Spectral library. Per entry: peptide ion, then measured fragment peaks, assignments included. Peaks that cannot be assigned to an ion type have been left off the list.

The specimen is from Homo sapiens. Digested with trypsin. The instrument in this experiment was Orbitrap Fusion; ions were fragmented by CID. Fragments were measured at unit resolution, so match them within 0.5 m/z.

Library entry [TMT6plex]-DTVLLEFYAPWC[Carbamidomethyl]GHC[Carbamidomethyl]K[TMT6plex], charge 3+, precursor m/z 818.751
376.3=12% <y1>
445.8=9% <y5^2+>
450.9=8% <b6^2+>
545.3=9% <b3>
587.3=100% <y7^2+>
622.9=24% <y8^2+>
658.4=20% <b4>
730.4=19% <y4>
771.4=15% <b5>
778.1=15% <y10^2+>
890.4=14% <y5>
900.5=32% <b6>
901.4=13% <b6 isotope>
1047.6=18% <b7>
1048.7=10% <b7 isotope>
1076.6=9% <y6>
1173.7=44% <y7>
1174.6=14% <y7 isotope>
1210.7=12% <b8>
1211.6=8% <b8 isotope>
1244.7=7% <y8>
1281.7=30% <b9>
1282.8=17% <b9 isotope>
ID confidence: 99%